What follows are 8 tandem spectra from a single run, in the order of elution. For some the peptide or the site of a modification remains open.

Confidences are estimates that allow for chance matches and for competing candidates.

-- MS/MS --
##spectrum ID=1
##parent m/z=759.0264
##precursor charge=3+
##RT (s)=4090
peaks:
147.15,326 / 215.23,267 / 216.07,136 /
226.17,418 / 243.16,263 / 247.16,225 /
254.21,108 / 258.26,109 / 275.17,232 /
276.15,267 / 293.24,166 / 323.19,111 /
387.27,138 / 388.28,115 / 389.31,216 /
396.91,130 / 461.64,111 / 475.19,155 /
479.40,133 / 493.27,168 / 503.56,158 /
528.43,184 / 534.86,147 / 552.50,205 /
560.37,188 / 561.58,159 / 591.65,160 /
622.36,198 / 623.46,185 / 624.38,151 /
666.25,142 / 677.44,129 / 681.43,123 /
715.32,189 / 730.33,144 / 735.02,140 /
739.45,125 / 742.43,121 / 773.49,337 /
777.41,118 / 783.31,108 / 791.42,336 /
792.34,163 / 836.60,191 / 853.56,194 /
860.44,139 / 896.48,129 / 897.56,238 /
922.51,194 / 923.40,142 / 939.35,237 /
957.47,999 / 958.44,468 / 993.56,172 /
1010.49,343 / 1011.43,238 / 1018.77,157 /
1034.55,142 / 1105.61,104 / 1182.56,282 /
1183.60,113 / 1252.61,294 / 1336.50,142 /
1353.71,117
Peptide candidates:
- (ac)-LHISPSNMTNQNTNEYLEK (85%)
Peaks accounted for: y(8) = 1010.49, b(7)-18 = 773.49, b(7) = 791.42, y(1) = 147.15, y(10) = 1252.61, y(2) = 276.15, y(8) 13C = 1011.43, b(2)-18 = 275.17, b(4)^2 = 247.16, y(3) = 389.31, b(15)-18^2 = 853.56, b(8) = 922.51, b(10)-18^2 = 560.37, b(4) = 493.27, b(2) = 293.24, b(7) 13C = 792.34, b(8) 13C = 923.40, b(6) or y(11)^2 = 677.44, y(7) = 896.48, y(5) = 681.43, y(6)-18 = 777.41, y(11) = 1353.71

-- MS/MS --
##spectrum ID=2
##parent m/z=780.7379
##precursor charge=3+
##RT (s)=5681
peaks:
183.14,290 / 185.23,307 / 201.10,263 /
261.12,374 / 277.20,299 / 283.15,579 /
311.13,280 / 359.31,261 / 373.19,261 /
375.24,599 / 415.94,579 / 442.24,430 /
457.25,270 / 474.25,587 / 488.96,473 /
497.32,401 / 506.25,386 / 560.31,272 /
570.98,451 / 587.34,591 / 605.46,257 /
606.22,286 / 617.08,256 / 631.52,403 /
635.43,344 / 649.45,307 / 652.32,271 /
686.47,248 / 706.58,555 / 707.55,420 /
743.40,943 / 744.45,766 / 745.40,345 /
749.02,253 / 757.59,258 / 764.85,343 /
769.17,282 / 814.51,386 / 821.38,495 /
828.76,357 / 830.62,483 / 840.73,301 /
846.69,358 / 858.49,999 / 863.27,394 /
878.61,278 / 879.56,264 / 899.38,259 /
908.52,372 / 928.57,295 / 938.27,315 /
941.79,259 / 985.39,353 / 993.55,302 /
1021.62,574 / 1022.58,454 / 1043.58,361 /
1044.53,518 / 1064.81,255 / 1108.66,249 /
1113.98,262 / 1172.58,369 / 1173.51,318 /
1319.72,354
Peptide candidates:
- (ac)-RKDGVFLYFEDNAGVIVNNK (40%)
- RK(ac)DGVFLYFEDNAGVIVNNK (25%)
The peaks do not settle the modification site.
Peaks accounted for, assuming the first: b(7) = 858.49, y(7) = 743.40, y(3) = 375.24, y(5) = 587.34, y(4) = 474.25, b(8) = 1021.62, b(8) 13C = 1022.58, b(3) = 442.24, y(8) = 814.51, y(2) = 261.12, y(11) = 1172.58, y(10) = 1043.58, y(12) = 1319.72, y(11) 13C = 1173.51, b(10)^2 = 649.45, y(9) = 928.57, y(4)-17 = 457.25, b(6)^2 = 373.19, y(6) = 686.47

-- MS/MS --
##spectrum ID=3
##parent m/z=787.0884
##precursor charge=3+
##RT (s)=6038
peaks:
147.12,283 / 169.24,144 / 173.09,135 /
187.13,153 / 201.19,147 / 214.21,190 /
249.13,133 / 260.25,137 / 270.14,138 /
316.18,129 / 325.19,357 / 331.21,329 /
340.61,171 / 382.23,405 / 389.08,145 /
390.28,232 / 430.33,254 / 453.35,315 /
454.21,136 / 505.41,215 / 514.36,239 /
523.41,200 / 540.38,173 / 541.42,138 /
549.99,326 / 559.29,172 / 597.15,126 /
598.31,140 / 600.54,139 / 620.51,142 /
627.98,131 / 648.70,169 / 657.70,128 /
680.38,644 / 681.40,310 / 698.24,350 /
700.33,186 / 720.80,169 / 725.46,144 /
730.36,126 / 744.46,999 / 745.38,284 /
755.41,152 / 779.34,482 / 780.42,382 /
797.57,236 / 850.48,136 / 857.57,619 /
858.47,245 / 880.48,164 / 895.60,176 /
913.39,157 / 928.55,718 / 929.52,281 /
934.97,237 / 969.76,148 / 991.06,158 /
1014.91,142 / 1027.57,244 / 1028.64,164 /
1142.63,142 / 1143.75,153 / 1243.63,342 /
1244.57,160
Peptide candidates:
- (+26)-IGQGASGTVFTATDVALGQEVAIK (90%)
Peaks accounted for: y(7) = 744.46, y(9) = 928.55, b(8)-18 = 680.38, y(8) = 857.57, b(9)-18 = 779.34, b(4) = 382.23, b(3) = 325.19, b(8) = 698.24, y(12) = 1243.63, y(3) = 331.21, b(12)-18^2 = 549.99, b(5) = 453.35, b(8)-18 13C = 681.40, y(7) 13C = 745.38, y(1) = 147.12, y(9) 13C = 929.52, y(4) = 430.33, y(8) 13C = 858.47, y(10) or b(11)-18 = 1027.57, b(9) = 797.57, b(6) = 540.38, y(12) 13C = 1244.57, a(2) = 169.24, y(11) = 1142.63, b(21)^2 = 1014.91, b(13)-18^2 = 600.54, y(2) = 260.25

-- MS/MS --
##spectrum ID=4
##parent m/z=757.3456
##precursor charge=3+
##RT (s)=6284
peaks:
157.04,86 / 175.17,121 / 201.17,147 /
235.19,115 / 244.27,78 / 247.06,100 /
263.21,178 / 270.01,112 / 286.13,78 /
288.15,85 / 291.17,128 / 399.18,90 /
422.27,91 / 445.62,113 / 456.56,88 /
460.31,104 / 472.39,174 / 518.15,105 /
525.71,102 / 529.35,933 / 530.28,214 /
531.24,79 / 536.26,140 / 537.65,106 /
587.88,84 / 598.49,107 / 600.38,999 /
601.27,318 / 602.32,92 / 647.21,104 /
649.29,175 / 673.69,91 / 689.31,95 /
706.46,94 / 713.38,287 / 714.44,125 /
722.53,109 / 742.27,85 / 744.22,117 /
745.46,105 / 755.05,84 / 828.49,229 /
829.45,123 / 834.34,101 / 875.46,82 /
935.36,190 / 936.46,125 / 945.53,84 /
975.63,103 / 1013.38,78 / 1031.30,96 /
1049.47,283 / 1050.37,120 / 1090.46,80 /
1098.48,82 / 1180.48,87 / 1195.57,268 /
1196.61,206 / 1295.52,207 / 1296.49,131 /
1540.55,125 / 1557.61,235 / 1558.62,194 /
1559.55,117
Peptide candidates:
- (ac)-EHINLGC(nem)DMDFDIAGPSIR (75%)
Peaks accounted for: y(6) = 600.38, y(5) = 529.35, y(6) 13C = 601.27, y(7) = 713.38, b(8) = 1049.47, b(12) = 1557.61, y(8) = 828.49, y(5) 13C = 530.28, b(10) = 1295.52, b(12) 13C = 1558.62, b(5) = 649.29, y(4) = 472.39, b(4) = 536.26, b(10) 13C = 1296.49, b(2)-18 = 291.17, y(7) 13C = 714.44, y(8) 13C = 829.45, y(1) = 175.17, b(8) 13C = 1050.37, y(9) = 975.63, b(8)^2 = 525.71, b(6)-17 = 689.31, b(6) = 706.46, b(3) = 422.27, b(9) = 1180.48, y(2) = 288.15, y(10) = 1090.46

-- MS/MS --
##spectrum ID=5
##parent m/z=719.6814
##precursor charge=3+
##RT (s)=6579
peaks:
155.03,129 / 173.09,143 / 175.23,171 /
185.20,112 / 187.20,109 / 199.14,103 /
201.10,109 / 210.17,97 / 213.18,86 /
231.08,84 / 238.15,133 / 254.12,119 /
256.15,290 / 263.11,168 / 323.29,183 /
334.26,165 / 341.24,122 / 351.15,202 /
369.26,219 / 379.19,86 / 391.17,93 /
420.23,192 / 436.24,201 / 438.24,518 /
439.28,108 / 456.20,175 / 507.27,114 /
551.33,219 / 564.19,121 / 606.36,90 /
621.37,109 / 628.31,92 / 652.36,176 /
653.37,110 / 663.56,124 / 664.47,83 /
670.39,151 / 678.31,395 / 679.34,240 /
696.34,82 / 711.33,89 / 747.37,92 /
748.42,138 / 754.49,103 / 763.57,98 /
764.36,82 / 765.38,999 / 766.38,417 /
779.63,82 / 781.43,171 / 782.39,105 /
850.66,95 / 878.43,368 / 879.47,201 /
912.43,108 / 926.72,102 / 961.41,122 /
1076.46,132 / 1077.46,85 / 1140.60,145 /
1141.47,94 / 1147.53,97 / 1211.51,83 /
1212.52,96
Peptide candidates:
- (+26)-AGTLSITEFADM(ox)LSGNAGGFR (85%)
Peaks accounted for: y(8) = 765.38, b(5)-18 = 438.24, y(8) 13C = 766.38, y(7) = 678.31, y(9) = 878.43, b(3) = 256.15, b(4) = 369.26, b(6)-18 = 551.33, y(9) 13C = 879.47, y(4) = 436.24, b(7)-18 = 652.36, b(5) = 456.20, y(1) = 175.23, b(8)-18 = 781.43, b(7) = 670.39, y(11) = 1140.60, b(3)-18 = 238.15, b(2) = 155.03, a(4) = 341.24, y(5)^2 = 254.12, y(5) = 507.27, y(6) = 621.37, b(5)-18 13C = 439.28, b(8)-18 13C = 782.39, y(11) 13C = 1141.47, y(8)-18 = 747.37, y(12)^2 = 606.36, y(3) = 379.19, y(12) = 1211.51

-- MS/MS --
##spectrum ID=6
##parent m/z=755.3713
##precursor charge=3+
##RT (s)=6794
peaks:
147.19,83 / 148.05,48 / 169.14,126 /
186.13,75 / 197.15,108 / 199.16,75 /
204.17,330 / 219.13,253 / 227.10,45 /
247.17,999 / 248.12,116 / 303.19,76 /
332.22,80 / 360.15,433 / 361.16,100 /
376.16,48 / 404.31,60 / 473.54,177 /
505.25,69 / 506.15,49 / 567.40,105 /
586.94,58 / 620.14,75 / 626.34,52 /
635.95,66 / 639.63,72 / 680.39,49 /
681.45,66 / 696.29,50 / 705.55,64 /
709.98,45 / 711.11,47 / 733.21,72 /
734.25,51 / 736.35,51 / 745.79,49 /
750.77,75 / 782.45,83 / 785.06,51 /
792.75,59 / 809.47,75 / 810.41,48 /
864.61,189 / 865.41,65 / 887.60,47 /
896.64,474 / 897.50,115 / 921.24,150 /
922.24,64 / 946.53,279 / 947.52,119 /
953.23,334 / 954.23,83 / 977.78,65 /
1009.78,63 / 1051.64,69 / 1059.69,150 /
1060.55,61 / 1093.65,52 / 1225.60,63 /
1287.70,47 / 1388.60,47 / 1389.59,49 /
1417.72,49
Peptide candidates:
- (+26)-YGIIC(nem)M(ox)EDLIHEIYTVGK (85%)
Peaks accounted for: b(2) = 247.17, y(14)^2 = 896.64, b(3) = 360.15, y(15)^2 = 953.23, y(2) = 204.17, y(8) = 946.53, a(2) = 219.13, y(9) or b(17)^2 = 1059.69, y(8) 13C = 947.52, y(5) = 567.40, b(3) 13C = 361.16, y(13)^2 = 782.45, y(1) = 147.19, a(3) = 332.22, y(3) = 303.19, y(7) = 809.47, y(2)-18 = 186.13, y(16)^2 = 1009.78, y(4) = 404.31, y(10)^2 = 586.94, y(6) = 680.39, y(7) 13C = 810.41, y(14)-18^2 = 887.60, y(11) = 1287.70

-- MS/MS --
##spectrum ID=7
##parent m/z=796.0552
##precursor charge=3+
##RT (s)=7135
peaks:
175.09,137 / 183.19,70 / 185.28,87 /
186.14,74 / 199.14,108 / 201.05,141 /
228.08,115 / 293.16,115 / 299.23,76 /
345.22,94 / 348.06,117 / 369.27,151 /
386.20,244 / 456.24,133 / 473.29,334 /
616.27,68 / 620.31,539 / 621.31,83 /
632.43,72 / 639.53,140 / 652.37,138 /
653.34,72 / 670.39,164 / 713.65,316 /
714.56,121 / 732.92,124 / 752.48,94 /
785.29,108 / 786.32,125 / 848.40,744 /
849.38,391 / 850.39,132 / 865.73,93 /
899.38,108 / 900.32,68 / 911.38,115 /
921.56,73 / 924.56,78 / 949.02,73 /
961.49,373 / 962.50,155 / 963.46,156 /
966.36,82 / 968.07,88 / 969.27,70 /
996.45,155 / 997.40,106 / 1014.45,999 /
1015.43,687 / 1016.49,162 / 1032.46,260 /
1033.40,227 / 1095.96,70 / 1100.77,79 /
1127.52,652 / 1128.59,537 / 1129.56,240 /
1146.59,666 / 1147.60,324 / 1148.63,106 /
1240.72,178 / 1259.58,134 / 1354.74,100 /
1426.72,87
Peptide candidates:
- (ac)-HLYTLDGGDIINALC(nem)FSPNR (50%)
Peaks accounted for: b(9) = 1014.45, y(6) = 848.40, b(9) 13C = 1015.43, y(9) = 1146.59, b(10) = 1127.52, y(5) = 620.31, b(10) 13C = 1128.59, y(6) 13C = 849.38, y(7) = 961.49, y(4) = 473.29, y(9) 13C = 1147.60, b(13)^2 = 713.65, y(8) = 1032.46, y(3) = 386.20, b(11) = 1240.72, b(5) = 670.39, y(7) 13C = 962.50, b(9)-18 = 996.45, y(3)-17 = 369.27, b(5)-18 = 652.37, y(1) = 175.09, y(10) = 1259.58, b(3) = 456.24, b(2) = 293.16, b(6) = 785.29, b(8) = 899.38, b(9)-18 13C = 997.40, b(12) or y(11)-18 = 1354.74, y(5) 13C = 621.31, y(17)^2 = 966.36, b(5)-18 13C = 653.34, b(8) 13C = 900.32

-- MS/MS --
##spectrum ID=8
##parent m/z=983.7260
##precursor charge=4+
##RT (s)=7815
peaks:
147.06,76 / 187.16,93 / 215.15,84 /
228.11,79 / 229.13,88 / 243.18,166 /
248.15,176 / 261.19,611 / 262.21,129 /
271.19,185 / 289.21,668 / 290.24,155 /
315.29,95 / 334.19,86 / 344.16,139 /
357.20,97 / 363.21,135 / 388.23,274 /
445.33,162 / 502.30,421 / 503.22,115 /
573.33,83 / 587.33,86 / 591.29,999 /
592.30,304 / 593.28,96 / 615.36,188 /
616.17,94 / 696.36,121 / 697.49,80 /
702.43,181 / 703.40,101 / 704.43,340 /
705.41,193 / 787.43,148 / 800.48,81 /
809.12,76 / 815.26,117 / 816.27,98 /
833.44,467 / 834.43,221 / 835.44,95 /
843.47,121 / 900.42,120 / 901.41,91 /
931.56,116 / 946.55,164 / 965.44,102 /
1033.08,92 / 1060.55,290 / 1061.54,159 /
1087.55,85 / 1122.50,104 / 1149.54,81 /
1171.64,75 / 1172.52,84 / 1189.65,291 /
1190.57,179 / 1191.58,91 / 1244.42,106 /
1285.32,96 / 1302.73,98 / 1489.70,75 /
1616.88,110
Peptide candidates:
- (ac)-VFVGGLSPDTSEEQIKEYFGAFGEIENIELPMDTK (90%)
Peaks accounted for: y(5) = 591.29, b(2) = 289.21, a(2) = 261.19, y(7) = 833.44, b(5) = 502.30, y(6) = 704.43, y(5) 13C = 592.30, y(10) = 1189.65, y(9) = 1060.55, b(3) = 388.23, y(7) 13C = 834.43, y(6) 13C = 705.41, b(6) = 615.36, b(2)-18 = 271.19, b(7) = 702.43, y(10) 13C = 1190.57, y(2) = 248.15, y(8) = 946.55, b(4) = 445.33, y(9) 13C = 1061.54, y(3) = 363.21, b(5) 13C = 503.22, b(7) 13C = 703.40, y(11) = 1302.73, b(6) 13C = 616.17, y(10)-17 = 1172.52, y(5)-18 = 573.33, b(21)^2 = 1149.54, y(1) = 147.06, y(10)-18 = 1171.64

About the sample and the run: The study's record names Homo sapiens and Mus musculus. In situ TCA precipitation, lysis with NEM thiol blocking, acetone re-precipitation, in-gel trypsin digestion; C18 nanoLC 130-min gradient, Orbitrap Fusion Lumos with FAIMS (-40/-55/-70 V), DDA with HCD and ion-trap MS2. Recorded for this sample: extract: in-gel tryptic digest. Protease for the digest: trypsin. Precursors were fragmented using HCD; instrument: Orbitrap Fusion Lumos. Fragments were measured at unit resolution, so match them within 0.5 m/z.